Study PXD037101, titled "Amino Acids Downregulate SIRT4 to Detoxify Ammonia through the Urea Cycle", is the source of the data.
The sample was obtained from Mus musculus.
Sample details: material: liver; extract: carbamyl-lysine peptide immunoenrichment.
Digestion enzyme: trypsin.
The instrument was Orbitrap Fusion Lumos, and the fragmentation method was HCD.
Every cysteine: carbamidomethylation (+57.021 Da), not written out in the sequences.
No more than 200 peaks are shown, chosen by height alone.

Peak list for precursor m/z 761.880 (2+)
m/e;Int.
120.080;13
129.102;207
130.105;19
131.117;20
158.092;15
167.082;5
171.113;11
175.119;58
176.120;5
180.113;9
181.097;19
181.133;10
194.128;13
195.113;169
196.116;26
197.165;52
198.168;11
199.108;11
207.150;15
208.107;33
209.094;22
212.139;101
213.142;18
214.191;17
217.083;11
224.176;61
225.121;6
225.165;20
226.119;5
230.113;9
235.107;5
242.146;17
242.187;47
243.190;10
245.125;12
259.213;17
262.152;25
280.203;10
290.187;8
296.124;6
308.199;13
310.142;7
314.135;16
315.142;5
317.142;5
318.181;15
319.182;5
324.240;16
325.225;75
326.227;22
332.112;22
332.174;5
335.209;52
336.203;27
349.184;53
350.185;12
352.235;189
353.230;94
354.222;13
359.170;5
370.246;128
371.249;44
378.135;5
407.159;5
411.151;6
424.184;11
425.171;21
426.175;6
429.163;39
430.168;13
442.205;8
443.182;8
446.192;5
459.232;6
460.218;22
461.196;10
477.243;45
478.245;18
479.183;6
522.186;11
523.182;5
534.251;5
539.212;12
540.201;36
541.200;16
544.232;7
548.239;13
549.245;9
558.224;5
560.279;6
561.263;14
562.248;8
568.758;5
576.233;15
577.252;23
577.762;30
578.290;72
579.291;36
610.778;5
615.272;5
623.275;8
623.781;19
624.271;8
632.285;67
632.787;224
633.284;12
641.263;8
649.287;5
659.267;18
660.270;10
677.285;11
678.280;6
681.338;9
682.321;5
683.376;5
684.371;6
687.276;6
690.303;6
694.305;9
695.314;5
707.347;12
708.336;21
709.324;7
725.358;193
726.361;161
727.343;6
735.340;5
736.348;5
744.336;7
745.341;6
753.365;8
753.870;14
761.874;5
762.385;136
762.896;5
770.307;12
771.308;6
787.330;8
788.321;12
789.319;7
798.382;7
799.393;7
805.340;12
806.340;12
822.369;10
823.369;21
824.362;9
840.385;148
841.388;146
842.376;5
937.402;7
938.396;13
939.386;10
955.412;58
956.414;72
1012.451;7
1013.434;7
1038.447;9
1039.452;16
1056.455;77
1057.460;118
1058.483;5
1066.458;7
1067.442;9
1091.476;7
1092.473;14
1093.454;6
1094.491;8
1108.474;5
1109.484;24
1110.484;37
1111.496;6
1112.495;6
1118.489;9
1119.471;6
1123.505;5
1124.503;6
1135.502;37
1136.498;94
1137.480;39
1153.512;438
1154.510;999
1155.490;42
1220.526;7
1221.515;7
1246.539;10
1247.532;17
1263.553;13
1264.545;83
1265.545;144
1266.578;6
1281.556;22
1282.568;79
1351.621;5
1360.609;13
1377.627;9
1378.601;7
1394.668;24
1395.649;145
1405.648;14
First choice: KLQPTDDFTQSSR
Est. probability: 0.99
Lower-ranked matches: none
Modified residues: none
Elemental formula: C64H103N19O24
Calculated mass: 1521.7423 Da
Explained intensity: 40%
Backbone bonds with an ion: 12 of 12
Source protein: Phenazine biosynthesis-like domain-containing protein 2 (Pbld2, Q9CXN7)
Position in protein: 52-64
Organism: Mus musculus
Measured neutral mass: 1521.745 Da
Fragment annotation: {"1153.512": "y10", "725.358": "y6", "352.235": "b3-H2O", "726.361": "y6 isotope", "840.385": "y7", "841.388": "y7 isotope", "370.246": "b3", "1136.498": "y10-NH3", "1264.545": "y11-NH3", "1056.455": "y9", "578.290": "y5", "632.285": "y11-H2O++", "224.176": "b2-H2O", "175.119": "y1", "955.412": "y8", "349.184": "y3", "242.187": "b2", "477.243": "y4", "371.249": "b3 isotope", "429.163": "int(PTDD)", "1135.502": "y10-H2O", "579.291": "y5 isotope", "262.152": "y2", "1394.668": "y12", "460.218": "y4-NH3", "332.112": "int(TDD)", "708.336": "y6-NH3", "181.097": "int(PT-H2O)", "478.245": "y4 isotope", "214.191": "a2", "314.135": "int(PTD)", "576.233": "int(PTDDF)", "158.092": "y1-NH3", "561.263": "y5-NH3", "938.396": "y8-NH3", "430.168": "int(PTDD) isotope", "120.080": "immonium F", "1263.553": "y11-H2O", "707.347": "y6-H2O", "350.185": "y3 isotope", "245.125": "y2-NH3", "217.083": "int(TD)", "199.108": "int(PT)", "171.113": "int(PT-CO)", "822.369": "y7-H2O", "243.190": "b2 isotope", "1038.447": "y9-H2O", "1377.627": "y12-NH3", "230.113": "int(TQ)", "753.365": "p-NH3++", "937.402": "y8-H2O", "459.232": "y4-H2O", "296.124": "int(PTD-H2O)", "560.279": "y5-H2O", "226.119": "int(QP)", "176.120": "y1 isotope", "761.874": "p++", "683.376": "b6"}